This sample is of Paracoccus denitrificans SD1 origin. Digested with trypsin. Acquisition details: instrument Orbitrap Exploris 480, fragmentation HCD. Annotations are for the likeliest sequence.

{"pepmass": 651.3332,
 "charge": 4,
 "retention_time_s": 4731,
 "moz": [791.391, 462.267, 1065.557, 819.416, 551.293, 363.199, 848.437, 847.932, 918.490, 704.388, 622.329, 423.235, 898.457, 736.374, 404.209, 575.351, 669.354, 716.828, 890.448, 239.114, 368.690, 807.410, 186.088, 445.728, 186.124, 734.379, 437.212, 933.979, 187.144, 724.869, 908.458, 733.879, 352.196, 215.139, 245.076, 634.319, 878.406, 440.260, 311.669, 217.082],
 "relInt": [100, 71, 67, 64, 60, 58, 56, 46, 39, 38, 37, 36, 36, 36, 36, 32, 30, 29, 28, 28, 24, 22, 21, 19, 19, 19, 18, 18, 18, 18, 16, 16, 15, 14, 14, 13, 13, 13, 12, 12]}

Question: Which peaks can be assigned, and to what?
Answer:
| m/z | ion |
|---|---|
| 186.088 | internal AN |
| 186.124 | internal GK |
| 187.144 | internal TI-CO |
| 215.139 | internal TI |
| 217.082 | internal ES |
| 239.114 | b2 |
| 245.076 | internal DE |
| 311.669 | b6++ |
| 352.196 | b3 |
| 363.199 | y3 |
| 368.690 | b7++ |
| 404.209 | b8++ |
| 423.235 | b4 |
| 445.728 | b9-H2O++ |
| 462.267 | y4 |
| 551.293 | b5 |
| 575.351 | y5 |
| 622.329 | b6 |
| 669.354 | y12++ |
| 704.388 | y6 |
| 724.869 | y13-H2O++ |
| 733.879 | y13++ |
| 734.379 | y13++ M+1 |
| 736.374 | b7 |
| 791.391 | y14++ |
| 807.410 | b8 |
| 819.416 | y7 |
| 847.932 | y15++ |
| 848.437 | y15++ M+1 |
| 890.448 | b9-H2O |
| 898.457 | y16++ |
| 908.458 | b9 |
| 918.490 | y8 |
| 933.979 | y17++ |
| 1065.557 | y9 |

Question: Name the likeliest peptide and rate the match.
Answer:
1. HTIAQANATLDESGKFVDELVSTR: confident, 99%

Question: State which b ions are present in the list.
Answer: b2, b3, b4, b5, b6, b7, b8 and b9.

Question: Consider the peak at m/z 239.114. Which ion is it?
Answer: Ion b2 is the peak at m/z 239.114: the first 2 residues (HT), charge 1+.